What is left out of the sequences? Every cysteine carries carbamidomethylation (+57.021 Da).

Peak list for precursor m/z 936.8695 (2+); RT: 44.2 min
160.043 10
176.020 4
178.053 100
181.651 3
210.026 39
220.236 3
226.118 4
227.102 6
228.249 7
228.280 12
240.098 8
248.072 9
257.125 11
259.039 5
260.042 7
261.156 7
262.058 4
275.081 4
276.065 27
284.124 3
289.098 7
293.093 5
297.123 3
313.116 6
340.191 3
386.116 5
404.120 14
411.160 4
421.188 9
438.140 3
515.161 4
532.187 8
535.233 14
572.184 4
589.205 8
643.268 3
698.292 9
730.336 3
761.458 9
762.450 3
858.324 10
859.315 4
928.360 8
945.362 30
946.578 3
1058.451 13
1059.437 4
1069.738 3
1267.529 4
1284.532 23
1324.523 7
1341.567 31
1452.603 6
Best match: DCQQGPELSCYNCNK (0.99)
PTMs: only the fixed ones
Elemental formula: C73H113N23O29S3
Calculated mass: 1871.7237 Da
Mass error: +0.4 ppm
Explained intensity: 52%
Bonds covered: 11 of 14
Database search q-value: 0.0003
Source protein: CCHC-type zinc finger protein CG3800 (LOC112460719, A0A6J1QG52)
Residues the ladder does not order: D1-C2, P6-E7, N14-K15
Fragment annotation: 261.156 = y2; 421.188 = y3; 535.233 = y4; 698.292 = y5; 858.324 = y6; 945.362 = y7; 1058.451 = y8; 1284.532 = y10; 1341.567 = y11; 276.065 = b2; 404.120 = b3; 532.187 = b4; 589.205 = b5; 1267.529 = y10-NH3; 1324.523 = y11-NH3; 1452.603 = y12-NH3; 386.116 = b3-H2O; 515.161 = b4-NH3; 572.184 = b5-NH3; 248.072 = a2; 928.360 = precursor-NH3(2+); 227.102 = internal-PE; 257.125 = internal-QQ; 275.081 = internal-NC; 284.124 = internal-GPE; 289.098 = internal-CQ

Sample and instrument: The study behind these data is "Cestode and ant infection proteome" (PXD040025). Organism: Temnothorax nylanderi. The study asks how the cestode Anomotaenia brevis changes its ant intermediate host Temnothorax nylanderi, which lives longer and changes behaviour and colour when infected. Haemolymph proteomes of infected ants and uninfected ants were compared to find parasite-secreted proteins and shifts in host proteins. The sample was digested using trypsin. Instrument = Q Exactive HF; fragmentation = HCD.